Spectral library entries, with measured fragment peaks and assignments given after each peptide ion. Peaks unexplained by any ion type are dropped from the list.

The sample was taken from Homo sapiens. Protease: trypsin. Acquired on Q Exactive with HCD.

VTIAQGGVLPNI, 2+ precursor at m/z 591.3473
132.102	78	y(1)
173.128	74	a(2)
183.112	78	b(2)-H2O
184.108	77	int. PN-CO
185.129	37	int. IA
187.144	44	int. TI-CO
200.102	53	int. AQ
201.123	134	b(2)
212.103	431	int. PN
214.118	49	int. GGV
215.139	41	int. TI
229.118	92	y(2)-NH3
243.109	36	int. QGG
246.145	164	y(2)
296.198	147	b(3)-H2O
313.188	37	int. IAQ
314.207	30	b(3)
325.188	30	y(3)-H2O
326.171	162	y(3)-NH3
342.176	37	int. QGGV
343.197	999	y(3)
385.247	58	b(4)
414.232	37	int. TIAQ
456.281	156	y(4)
513.305	58	b(5)
609.332	58	b(7)-H2O
627.348	42	b(7)
669.390	43	y(7)
708.403	90	b(8)-H2O
726.412	146	b(8)
821.487	131	b(9)-H2O
839.497	235	b(9)
868.486	31	y(9)
Estimated confidence: 99%

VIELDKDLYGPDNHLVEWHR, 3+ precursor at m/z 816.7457
110.071	693	immonium H
136.076	205	immonium Y
158.092	57	y(1)-NH3
159.091	51	immonium W
175.119	452	y(1)
185.165	999	a(2)
201.123	70	int. LD-CO
213.088	44	int. PD
213.159	460	b(2)
215.138	160	int. IE-CO
225.122	51	int. IE-H2O
229.118	65	int. LD
243.133	137	int. IE
244.129	132	int. DK
251.149	51	int. HL
252.108	67	int. NH
295.150	91	y(2)-NH3
312.179	137	y(2)
324.147	45	int. WH
342.202	182	b(3)
359.157	85	int. DKD
472.238	79	int. LDKD
488.759	54	y(7)^2
498.256	234	y(3)
545.779	93	y(8)^2
627.299	228	y(4)
651.821	71	y(10)^2
680.331	144	y(11)^2
726.367	412	y(5)
746.032	52	y(18)^3
761.859	83	y(12)^2
762.357	86	y(12)^2 isotope
805.402	74	b(14)^2
810.736	46	p-H2O^3
811.071	94	p-NH3^3
813.430	79	b(7)
839.450	298	y(6)
875.919	86	y(14)^2
939.967	87	y(15)^2
976.508	151	y(7)
997.479	87	y(16)^2
1054.031	58	y(17)^2
1090.558	124	y(8)
1110.039	62	y(18)-NH3^2
1118.548	112	y(18)^2
1302.623	85	y(10)
1359.657	197	y(11)
1522.727	73	y(12)
Estimated confidence: 99%